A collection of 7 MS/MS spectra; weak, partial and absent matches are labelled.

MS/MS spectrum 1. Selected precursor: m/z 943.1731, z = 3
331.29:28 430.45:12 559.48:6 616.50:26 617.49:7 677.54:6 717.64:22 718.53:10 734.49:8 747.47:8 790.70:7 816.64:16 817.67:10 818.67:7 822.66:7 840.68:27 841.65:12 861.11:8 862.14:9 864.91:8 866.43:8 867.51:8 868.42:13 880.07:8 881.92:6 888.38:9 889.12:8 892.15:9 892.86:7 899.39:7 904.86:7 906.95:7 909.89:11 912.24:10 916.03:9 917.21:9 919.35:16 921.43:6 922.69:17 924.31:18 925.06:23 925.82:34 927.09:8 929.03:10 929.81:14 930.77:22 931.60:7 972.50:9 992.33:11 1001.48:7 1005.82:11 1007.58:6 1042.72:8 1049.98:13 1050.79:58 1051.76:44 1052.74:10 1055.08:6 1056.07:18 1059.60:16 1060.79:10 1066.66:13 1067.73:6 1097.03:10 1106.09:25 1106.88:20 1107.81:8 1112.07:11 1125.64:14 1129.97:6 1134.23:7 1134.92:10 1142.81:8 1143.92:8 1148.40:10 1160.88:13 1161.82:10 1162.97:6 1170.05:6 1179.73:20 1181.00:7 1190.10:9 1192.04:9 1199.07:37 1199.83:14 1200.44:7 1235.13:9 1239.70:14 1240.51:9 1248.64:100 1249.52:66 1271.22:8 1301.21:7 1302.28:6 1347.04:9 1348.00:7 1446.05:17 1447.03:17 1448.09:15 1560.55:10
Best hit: unknown
Neutral mass: 2826.497 Da

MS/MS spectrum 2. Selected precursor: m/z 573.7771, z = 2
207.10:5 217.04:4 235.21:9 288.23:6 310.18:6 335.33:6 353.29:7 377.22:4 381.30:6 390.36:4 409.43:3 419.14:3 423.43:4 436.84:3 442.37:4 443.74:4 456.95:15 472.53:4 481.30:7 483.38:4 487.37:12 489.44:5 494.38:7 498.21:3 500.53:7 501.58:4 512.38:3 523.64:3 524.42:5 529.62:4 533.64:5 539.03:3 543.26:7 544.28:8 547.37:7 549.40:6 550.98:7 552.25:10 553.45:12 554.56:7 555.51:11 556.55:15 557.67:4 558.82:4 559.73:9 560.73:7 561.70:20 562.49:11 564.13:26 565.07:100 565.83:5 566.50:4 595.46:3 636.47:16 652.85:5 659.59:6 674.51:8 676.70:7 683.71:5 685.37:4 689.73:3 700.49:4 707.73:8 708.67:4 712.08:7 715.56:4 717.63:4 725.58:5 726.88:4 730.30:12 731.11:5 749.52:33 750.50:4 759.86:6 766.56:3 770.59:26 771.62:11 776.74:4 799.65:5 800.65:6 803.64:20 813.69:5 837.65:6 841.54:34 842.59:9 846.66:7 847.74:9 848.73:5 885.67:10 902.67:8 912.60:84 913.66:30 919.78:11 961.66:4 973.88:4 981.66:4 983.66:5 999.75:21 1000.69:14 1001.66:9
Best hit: FSAAW[+31.9898]ELYK
Certainty: strong, 90%
Theoretical neutral mass: 1145.5393 Da
Intensity explained: 39%
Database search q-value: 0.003
Neutral mass: 1145.540 Da
Annotation: 235.21 -> b2, 288.23 -> b3-H2O, 310.18 -> y2, 423.43 -> y3, 456.95 -> y7²⁺, 552.25 -> y4, 565.07 -> precursor-H2O²⁺, 595.46 -> b5, 770.59 -> y5, 771.62 -> y5 13C, 837.65 -> b7, 841.54 -> y6, 842.59 -> y6 13C, 912.60 -> y7, 913.66 -> y7 13C, 981.66 -> y8-H2O, 999.75 -> y8

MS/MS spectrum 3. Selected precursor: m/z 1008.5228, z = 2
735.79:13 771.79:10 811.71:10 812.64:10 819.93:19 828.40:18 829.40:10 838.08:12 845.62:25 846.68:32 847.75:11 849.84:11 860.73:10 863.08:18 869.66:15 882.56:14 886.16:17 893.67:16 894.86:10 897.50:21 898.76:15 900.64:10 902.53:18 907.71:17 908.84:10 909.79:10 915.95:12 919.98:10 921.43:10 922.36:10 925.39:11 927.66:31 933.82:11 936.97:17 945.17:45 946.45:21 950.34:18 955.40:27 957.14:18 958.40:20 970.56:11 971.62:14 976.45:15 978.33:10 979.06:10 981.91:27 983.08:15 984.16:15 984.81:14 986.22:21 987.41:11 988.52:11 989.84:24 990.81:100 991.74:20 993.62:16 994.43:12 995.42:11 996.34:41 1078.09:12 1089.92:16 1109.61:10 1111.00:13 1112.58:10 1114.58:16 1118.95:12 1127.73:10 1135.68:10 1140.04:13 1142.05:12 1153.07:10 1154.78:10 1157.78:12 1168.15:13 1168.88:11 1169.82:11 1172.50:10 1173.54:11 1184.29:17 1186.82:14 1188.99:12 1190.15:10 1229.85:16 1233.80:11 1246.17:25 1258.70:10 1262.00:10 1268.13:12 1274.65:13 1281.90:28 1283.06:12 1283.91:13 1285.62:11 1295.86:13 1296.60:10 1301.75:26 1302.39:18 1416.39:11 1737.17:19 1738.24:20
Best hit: no peptide assigned
Neutral mass: 2015.031 Da

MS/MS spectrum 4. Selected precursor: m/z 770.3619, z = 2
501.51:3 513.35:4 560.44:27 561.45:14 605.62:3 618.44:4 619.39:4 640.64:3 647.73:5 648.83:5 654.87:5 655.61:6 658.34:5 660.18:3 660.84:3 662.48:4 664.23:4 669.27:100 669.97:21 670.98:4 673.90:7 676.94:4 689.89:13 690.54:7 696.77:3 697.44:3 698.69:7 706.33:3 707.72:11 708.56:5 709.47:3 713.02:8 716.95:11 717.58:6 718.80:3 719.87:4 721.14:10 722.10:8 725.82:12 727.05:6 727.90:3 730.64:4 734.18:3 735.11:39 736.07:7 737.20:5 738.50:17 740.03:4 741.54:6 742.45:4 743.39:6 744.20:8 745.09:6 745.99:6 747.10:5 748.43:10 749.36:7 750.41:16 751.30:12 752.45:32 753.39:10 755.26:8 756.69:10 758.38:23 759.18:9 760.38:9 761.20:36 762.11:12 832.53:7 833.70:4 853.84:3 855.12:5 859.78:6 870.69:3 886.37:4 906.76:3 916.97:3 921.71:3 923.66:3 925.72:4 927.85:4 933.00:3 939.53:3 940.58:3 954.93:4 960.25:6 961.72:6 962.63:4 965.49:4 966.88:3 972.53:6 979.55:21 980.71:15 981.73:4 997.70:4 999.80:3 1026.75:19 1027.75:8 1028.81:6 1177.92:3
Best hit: DSPGGVTM[+15.9949]AFPTSQK picked at isotope +1
Certainty: strong, 90%
Theoretical neutral mass: 1537.7083 Da
Intensity explained: 31%
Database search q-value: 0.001
Neutral mass: 1538.709 Da (M+1 peak)
Annotation: 513.35 -> b6, 560.44 -> y5, 669.27 -> y13²⁺, 707.72 -> y6, 708.56 -> y6 13C, 743.39 -> b8-H2O, 761.20 -> precursor-H2O²⁺, 832.53 -> b9, 833.70 -> b9 13C, 979.55 -> b10, 980.71 -> b10 13C, 1026.75 -> y9, 1027.75 -> y9 13C

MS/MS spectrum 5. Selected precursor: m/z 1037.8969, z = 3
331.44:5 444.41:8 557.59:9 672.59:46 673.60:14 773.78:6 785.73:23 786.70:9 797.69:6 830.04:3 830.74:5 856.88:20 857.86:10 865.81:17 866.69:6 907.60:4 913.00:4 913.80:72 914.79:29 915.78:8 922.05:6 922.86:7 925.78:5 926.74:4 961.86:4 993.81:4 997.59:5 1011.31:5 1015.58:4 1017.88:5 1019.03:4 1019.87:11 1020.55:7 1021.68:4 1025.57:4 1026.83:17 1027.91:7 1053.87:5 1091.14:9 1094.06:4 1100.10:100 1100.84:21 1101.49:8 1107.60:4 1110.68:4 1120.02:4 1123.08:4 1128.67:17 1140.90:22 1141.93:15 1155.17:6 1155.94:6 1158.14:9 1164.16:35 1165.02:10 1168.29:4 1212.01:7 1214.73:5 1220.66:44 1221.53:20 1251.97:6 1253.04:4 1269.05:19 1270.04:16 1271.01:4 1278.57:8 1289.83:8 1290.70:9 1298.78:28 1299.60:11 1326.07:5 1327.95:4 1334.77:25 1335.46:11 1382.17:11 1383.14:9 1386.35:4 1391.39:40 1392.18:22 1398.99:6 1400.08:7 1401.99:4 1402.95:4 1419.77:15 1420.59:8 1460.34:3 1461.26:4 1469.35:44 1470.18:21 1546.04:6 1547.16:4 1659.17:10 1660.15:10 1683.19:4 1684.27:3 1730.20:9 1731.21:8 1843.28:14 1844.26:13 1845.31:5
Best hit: IVESSPALQQSEEFLAIQN[+0.9840]LGAIDILGVR
Certainty: very weak, 30%
Other candidates: IVESSPALQQSEEFLAIQ[+0.9840]NLGAIDILGVR [very weak, 25%]; IVESSPALQQ[+0.9840]SEEFLAIQNLGAIDILGVR [very weak, 15%]; other [very weak, 30%]
These differ only in where the modification sits.
Neutral mass: 3110.669 Da
Annotation for the leading candidate: 331.44 -> y3, 444.41 -> y4, 557.59 -> y5, 672.59 -> y6, 673.60 -> y6 13C, 773.78 -> b14²⁺, 785.73 -> y7, 786.70 -> y7 13C, 797.69 -> b8, 856.88 -> y8 or b16-H2O²⁺, 865.81 -> b16²⁺, 913.80 -> y9, 914.79 -> y9 13C, 925.78 -> b9, 1026.83 -> y10, 1027.91 -> y10 13C, 1053.87 -> b10, 1100.10 -> b20²⁺, 1128.67 -> b21²⁺, 1140.90 -> b11, 1158.14 -> y21²⁺, 1164.16 -> b22²⁺, 1212.01 -> b23-H2O²⁺, 1220.66 -> b23²⁺, 1278.57 -> b24²⁺, 1298.78 -> y24²⁺, 1326.07 -> b25-H2O²⁺, 1334.77 -> b25²⁺, 1391.39 -> b26²⁺, 1398.99 -> b13, 1469.35 -> b28²⁺, 1546.04 -> b14, 1547.16 -> b14 13C, 1659.17 -> b15, 1660.15 -> b15 13C, 1730.20 -> b16, 1731.21 -> b16 13C, 1843.28 -> y17 or b17

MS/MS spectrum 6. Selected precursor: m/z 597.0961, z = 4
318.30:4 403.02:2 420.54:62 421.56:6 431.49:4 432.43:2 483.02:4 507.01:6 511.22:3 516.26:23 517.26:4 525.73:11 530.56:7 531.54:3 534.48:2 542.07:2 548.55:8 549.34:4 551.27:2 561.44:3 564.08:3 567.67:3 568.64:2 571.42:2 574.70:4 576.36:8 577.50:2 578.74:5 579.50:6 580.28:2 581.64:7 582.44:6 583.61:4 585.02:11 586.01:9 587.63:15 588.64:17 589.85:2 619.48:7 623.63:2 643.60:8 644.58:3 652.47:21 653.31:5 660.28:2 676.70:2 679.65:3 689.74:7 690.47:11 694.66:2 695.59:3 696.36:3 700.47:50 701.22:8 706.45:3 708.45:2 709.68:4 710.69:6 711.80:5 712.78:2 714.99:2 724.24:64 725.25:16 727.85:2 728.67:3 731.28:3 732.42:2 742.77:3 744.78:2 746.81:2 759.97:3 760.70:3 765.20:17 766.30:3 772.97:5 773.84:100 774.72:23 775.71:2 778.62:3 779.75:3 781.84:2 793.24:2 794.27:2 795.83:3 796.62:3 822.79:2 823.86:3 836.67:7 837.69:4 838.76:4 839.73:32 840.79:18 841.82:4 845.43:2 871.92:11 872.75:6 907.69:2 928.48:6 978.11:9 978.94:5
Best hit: DELHDLLGKPSLAGVPVLVLGNK picked at isotope +1
Certainty: very strong, 98%
Theoretical neutral mass: 2383.3475 Da
Intensity explained: 41%
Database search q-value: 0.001
Neutral mass: 2384.355 Da (M+1 peak)
Annotation: 318.30 -> y3, 420.54 -> y8²⁺, 516.26 -> b15³⁺, 548.55 -> b16³⁺, 643.60 -> y6, 644.58 -> y6 13C, 724.24 -> b14²⁺, 773.84 -> b15²⁺, 839.73 -> y8, 840.79 -> y8 13C, 871.92 -> b17²⁺

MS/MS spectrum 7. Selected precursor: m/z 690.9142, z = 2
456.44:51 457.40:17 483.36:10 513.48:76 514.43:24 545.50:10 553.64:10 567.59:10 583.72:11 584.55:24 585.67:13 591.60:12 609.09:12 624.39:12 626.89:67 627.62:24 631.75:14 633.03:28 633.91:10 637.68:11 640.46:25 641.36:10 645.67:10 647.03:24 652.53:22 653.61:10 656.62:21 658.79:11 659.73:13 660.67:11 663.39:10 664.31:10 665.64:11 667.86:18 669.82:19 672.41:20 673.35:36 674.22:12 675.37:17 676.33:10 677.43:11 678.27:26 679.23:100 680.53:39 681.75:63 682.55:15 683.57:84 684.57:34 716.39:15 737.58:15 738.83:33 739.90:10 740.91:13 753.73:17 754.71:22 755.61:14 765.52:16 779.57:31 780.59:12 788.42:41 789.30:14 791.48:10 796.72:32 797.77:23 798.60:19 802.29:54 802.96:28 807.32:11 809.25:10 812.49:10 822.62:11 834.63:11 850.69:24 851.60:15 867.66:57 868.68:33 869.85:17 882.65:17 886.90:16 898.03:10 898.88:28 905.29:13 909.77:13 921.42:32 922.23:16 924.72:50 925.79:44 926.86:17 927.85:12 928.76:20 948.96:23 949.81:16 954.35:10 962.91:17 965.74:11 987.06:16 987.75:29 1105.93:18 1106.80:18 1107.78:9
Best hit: VWNALIGIGPALR picked at isotope +1
Certainty: very strong, 98%
Theoretical neutral mass: 1378.8085 Da
Intensity explained: 26%
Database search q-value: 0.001
Neutral mass: 1379.814 Da (M+1 peak)
Annotation: 456.44 -> y4, 457.40 -> y4 13C, 513.48 -> y5, 514.43 -> y5 13C, 584.55 -> b5, 681.75 -> precursor-H2O²⁺, 683.57 -> y7, 684.57 -> y7 13C, 737.58 -> b7-NH3, 796.72 -> y8, 867.66 -> b8, 868.68 -> b8 13C, 909.77 -> y9, 924.72 -> b9

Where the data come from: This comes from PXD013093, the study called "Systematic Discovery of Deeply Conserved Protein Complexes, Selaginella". The sample originates from Selaginella moellendorffii. For digestion, trypsin was used. Tandem mass spectra were obtained on Orbitrap Fusion Lumos. MS2 resolution: low (0.5 m/z tolerance).